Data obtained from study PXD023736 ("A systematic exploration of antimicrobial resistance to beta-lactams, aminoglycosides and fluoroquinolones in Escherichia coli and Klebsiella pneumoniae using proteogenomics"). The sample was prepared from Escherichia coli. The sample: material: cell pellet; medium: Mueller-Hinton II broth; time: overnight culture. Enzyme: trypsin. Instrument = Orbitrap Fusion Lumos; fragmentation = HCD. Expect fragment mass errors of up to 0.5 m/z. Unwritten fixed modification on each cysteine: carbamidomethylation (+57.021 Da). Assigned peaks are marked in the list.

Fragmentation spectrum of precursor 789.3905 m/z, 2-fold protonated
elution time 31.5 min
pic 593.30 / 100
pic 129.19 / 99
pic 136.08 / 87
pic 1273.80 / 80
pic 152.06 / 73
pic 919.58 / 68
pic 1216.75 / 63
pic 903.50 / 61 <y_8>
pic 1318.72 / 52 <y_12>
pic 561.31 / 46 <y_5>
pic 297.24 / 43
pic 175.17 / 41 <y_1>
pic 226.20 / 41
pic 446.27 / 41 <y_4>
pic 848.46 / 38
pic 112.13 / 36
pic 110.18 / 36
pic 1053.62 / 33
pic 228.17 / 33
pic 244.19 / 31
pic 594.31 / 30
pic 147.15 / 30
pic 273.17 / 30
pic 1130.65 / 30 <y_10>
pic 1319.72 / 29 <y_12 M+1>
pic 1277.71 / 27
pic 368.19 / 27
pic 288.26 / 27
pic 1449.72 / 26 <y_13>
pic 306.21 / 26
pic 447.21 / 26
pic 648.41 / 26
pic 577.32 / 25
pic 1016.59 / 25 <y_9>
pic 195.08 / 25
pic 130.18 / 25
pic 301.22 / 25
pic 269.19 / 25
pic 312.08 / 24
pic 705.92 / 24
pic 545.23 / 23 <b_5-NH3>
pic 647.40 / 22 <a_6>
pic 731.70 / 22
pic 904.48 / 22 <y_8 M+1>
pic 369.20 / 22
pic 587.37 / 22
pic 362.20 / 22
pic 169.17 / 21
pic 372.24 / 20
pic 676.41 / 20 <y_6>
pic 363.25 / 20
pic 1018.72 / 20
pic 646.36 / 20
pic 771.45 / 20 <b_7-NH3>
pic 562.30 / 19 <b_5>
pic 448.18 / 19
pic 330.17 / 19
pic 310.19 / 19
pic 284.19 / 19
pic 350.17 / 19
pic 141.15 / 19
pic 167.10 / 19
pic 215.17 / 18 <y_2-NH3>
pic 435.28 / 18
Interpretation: KMGMNIINDDITGR (firm, 99%)
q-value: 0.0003 | Protein match: Protein/nucleic acid deglycase HchA (hchA, Q8XB78) | Residues: 237-250 | Taxon: Escherichia coli